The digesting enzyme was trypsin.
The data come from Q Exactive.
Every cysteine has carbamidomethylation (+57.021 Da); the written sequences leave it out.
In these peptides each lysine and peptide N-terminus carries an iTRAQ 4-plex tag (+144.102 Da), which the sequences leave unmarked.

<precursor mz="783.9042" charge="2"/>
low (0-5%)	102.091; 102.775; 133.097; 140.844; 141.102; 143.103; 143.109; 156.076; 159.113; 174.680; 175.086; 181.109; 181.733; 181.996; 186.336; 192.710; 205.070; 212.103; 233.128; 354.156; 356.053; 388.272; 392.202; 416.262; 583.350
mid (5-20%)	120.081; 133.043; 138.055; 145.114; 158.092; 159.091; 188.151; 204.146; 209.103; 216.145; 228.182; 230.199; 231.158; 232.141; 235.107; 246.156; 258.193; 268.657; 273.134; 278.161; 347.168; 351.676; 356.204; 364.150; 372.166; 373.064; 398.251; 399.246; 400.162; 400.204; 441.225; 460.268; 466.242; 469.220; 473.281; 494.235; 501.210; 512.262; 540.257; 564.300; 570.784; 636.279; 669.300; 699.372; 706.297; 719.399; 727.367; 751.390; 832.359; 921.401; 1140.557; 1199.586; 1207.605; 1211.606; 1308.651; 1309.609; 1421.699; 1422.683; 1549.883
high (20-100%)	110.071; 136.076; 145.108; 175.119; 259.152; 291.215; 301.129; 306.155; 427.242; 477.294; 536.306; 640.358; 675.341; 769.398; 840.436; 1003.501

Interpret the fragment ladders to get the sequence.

Since the precursor at m/z 783.9042 has charge 2+, its neutral mass is 1565.794 Da.

y series read C-terminus first; origin at water plus a proton (19.018):
y1 291.215: +272.197 = K(+144.10)
y2 477.294: +186.079 = W
y3 640.358: +163.064 = Y
y4 769.398: +129.040 = E
y5 840.436: +71.038 = A
y6 1003.501: +163.065 = Y
y7 1140.557: +137.056 = H
y8 1211.606: +71.049 = A
y9 1308.651: +97.045 = P
Last y ion to MH+: 258.15 = N with the terminal +144.10

b ladder as read from the N-terminus, with a proton (1.007) as the base:
b1 259.152: +258.145 = N with the terminal +144.10
b2 356.204: +97.052 = P
b3 427.242: +71.038 = A
b4 564.300: +137.058 = H
b5 727.367: +163.067 = Y

NPAHYAEYWK matches; calculated mass 1565.787 Da.

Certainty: 0.99
Explained peaks: 110.071 imm H, 136.076 imm Y, 145.108 tag ion, 159.091 imm W, 181.109 AH-CO internal, 209.103 AH internal, 231.158 a1, 235.107 YA internal, 259.152 b1, 273.134 HY-CO internal, 291.215 y1, 301.129 HY internal, 306.155 PAH internal, 356.204 b2, 364.150 YAE internal, 372.166 AHY internal, 399.246 a3, 427.242 b3, 460.268 y2-NH3, 469.220 PAHY internal, 477.294 y2, 501.210 HYAE internal, 536.306 a4, 540.257 PAHYA internal, 564.300 b4, 570.784 y7++, 640.358 y3, 669.300 PAHYAE internal, 699.372 a5, 727.367 b5, 751.390 y4-H2O, 769.398 y4, 840.436 y5, 1003.501 y6, 1140.557 y7, 1211.606 y8, 1308.651 y9